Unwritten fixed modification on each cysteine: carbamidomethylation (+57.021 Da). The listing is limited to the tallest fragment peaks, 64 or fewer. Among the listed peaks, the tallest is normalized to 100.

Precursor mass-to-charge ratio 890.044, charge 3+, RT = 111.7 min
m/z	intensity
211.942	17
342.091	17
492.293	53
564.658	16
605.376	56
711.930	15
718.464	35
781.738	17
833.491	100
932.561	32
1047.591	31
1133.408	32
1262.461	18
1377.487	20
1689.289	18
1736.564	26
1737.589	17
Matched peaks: y4 492.293; y5 605.376; y6 718.464; y7 833.491; y8 932.561; y9 1047.591; b10 1133.408; b11 1262.461; b12 1377.487; b15 1736.564
Sequences that fit:
#1 DSNDEDRDGEEDDEDVDILAFVR	90%
Modified residues: none
Formula: C107H162N30O50
Matched intensity: 77%
Bond coverage: 9 of 22
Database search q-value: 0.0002
Protein: Vitellogenin domain-containing protein (RvY_01091-1, A0A1D1UL60)
Taxon: Ramazzottius varieornatus
Order not shown by the fragments: D1-E10, D13-E14, A20-R23

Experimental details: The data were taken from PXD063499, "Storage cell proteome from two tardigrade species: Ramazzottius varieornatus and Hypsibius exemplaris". The study covers Ramazzottius varieornatus and Hypsibius exemplaris. Conditions of this sample: material: storage cells; treatment: starved 48 h. The digestion used trypsin. Spectra from Orbitrap Exploris 480, fragmentation method HCD.